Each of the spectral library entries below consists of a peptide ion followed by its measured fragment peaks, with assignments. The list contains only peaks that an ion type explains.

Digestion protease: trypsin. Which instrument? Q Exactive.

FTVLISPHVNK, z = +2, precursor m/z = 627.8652
  231.113 | 999 b2-H2O
  330.182 | 872 b3-H2O
  120.081 | 783 F immonium
  594.337 | 776 y5
  794.453 | 673 y7
  681.369 | 672 y6
  907.538 | 571 y8
  221.129 | 534 a2
  249.124 | 521 b2
  235.120 | 331 int(PH)
  497.284 | 315 y4
  213.160 | 286 int(VL)
  110.072 | 282 H immonium
  185.165 | 281 int(VL-CO)
  1006.607 | 279 y9
  201.124 | 242 int(TV)
  261.156 | 237 y2
  348.193 | 227 b3
  173.129 | 206 int(TV-CO)
  129.103 | 191 y1-H2O
  360.226 | 180 y3
  237.136 | 173 int(HV)
  244.130 | 168 y2-NH3
  421.220 | 160 int(SPHV)
  147.113 | 151 y1
  334.188 | 140 int(PHV)
  314.207 | 134 int(TVL)
  322.151 | 133 int(SPH)
  461.277 | 124 b4
  199.181 | 114 int(LI-CO)
  663.361 | 104 y6-H2O
  433.284 | 91 a4
  435.234 | 90 int(ISPH)
  130.087 | 83 y1-NH3
  577.315 | 78 y5-NH3
  209.140 | 75 int(HV-CO)
  227.176 | 67 int(LI)
How sure: high

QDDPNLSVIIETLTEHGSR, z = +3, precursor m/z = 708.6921
  1029.497 | 999 y9
  686.322 | 799 y6
  212.103 | 788 int(PN)
  1142.582 | 786 y10
  900.455 | 782 y8
  456.232 | 475 y4
  1255.666 | 442 y11
  799.406 | 427 y7
  585.274 | 292 y5
  851.390 | 285 b8-H2O
  227.066 | 259 b2-NH3
  319.173 | 252 y3
  325.187 | 245 int(PNL)
  571.794 | 242 y10^2
  300.192 | 236 int(LSV)
  341.110 | 227 b3-H2O
  628.336 | 212 y11^2
  666.276 | 207 b6-NH3
  964.476 | 187 b9-H2O
  244.093 | 178 b2
  752.320 | 178 b7-H2O
  553.190 | 176 b5-NH3
  199.180 | 172 int(II-CO)
  101.071 | 164 a1
  1441.767 | 154 y13
  187.108 | 152 int(SV)
  450.730 | 150 y8^2
  721.386 | 147 y13^2
  1011.487 | 145 y9-H2O
  359.117 | 143 b3
  342.092 | 141 b3-NH3
  869.400 | 139 b8
  515.252 | 136 y9^2
  175.119 | 133 y1
  327.131 | 133 int(DPN)
  227.176 | 124 int(II)
  243.134 | 122 int(IE)
  412.220 | 117 int(PNLS)
  1354.735 | 113 y12
  215.139 | 108 int(TL)
  216.098 | 102 a2
  110.072 | 101 H immonium
  226.082 | 92 b2-H2O
How sure: high

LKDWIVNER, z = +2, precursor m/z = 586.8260
  931.464 | 999 y7
  816.436 | 496 y6
  517.274 | 293 y4
  630.356 | 286 y5
  175.119 | 169 y1
  530.283 | 151 y8^2
  242.187 | 121 b2
  357.213 | 119 b3
  302.113 | 90 int(DW)
  418.206 | 80 y3
  415.198 | 60 int(DWI)
  244.093 | 51 int(NE)
  226.083 | 50 int(NE-H2O)
  225.160 | 43 b2-NH3
  401.178 | 43 y3-NH3
  244.129 | 40 int(KD)
  515.298 | 35 a4
  500.247 | 32 y4-NH3
  159.092 | 32 W immonium
  274.118 | 20 int(DW-CO)
  543.296 | 19 b4
  304.163 | 19 y2
  914.438 | 19 y7-NH3
  339.202 | 18 b3-H2O
How sure: high

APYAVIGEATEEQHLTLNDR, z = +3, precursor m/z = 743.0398
  332.161 | 999 b3
  136.076 | 938 Y immonium
  806.884 | 681 y14^2
  618.323 | 659 y5
  403.194 | 604 b4
  169.097 | 583 b2
  141.102 | 524 a2
  863.424 | 502 y15^2
  868.466 | 491 y7
  731.409 | 455 y6
  175.119 | 422 y1
  233.129 | 399 int(PY-CO)
  261.125 | 341 int(PY)
  502.268 | 331 b5
  235.108 | 269 int(YA)
  474.272 | 259 a5
  404.191 | 259 y3
  996.518 | 251 y8
  1125.566 | 245 y9
  517.275 | 230 y4
  431.230 | 230 int(PYAV)
  913.462 | 225 y16^2 M+1
  110.072 | 212 H immonium
  171.113 | 192 int(AV)
  713.850 | 191 y12^2
  1355.663 | 182 y11
  948.479 | 180 y17^2
  334.177 | 178 int(YAV)
  375.204 | 173 a4
  1254.618 | 168 y10
  912.960 | 155 y16^2
  1612.778 | 152 y14
  798.383 | 146 y14-H2O^2 M+1
  258.110 | 136 int(EQ)
  678.335 | 134 y11^2
  854.923 | 125 y15-NH3^2
  778.873 | 121 y13^2 M+1
  797.878 | 115 y14-H2O^2
  187.071 | 112 int(GE)
  143.118 | 109 int(AV-CO)
  314.150 | 108 b3-H2O
  300.156 | 104 int(IGE)
  854.411 | 101 y15-H2O^2
  778.377 | 100 y13^2
  207.113 | 89 int(YA-CO)
  434.736 | 86 y7^2
  101.071 | 68 Q immonium
How sure: high